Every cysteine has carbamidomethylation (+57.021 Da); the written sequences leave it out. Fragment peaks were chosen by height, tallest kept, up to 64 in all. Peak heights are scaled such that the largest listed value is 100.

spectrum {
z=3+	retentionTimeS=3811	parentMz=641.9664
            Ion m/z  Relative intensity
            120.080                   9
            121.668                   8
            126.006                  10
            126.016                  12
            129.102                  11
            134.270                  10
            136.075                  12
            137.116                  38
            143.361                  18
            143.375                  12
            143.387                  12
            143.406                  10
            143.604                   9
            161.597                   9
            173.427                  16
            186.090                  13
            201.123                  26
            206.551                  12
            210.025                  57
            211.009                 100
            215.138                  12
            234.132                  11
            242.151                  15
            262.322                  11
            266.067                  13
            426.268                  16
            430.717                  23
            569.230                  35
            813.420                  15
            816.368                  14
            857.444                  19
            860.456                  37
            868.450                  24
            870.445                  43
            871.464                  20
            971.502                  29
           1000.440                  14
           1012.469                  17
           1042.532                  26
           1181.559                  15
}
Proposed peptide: GSHTDAPDTATGNCLLQR[Label:13C(6)15N(4)]
Estimated confidence: 0.90
Modifications: a heavy SILAC label on R18
Elemental formula: C70[13C]6H124N22[15N]4O30S
Calculated monoisotopic mass: 1922.8780 Da
Error: -0.3 ppm
Backbone bonds with an ion: 6 of 17
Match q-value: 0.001
Protein: Rabankyrin-5 (ANKFY1, Q9P2R3)
Observed mass: 1922.877 Da
Order taken from the database: G1-A6, P7-T9, N13-L15, L16-R18
Annotation: y3 426.268, y6 813.420, y7 870.445, y8 971.502, y9 1042.532, b6 569.230

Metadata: Species: Homo sapiens. Sample details: strain: HEK293T; material: cells; extract: FLAG pull-down of PP7-tagged RNA. Digestion was done with trypsin. Run on Orbitrap Fusion, fragmented with HCD.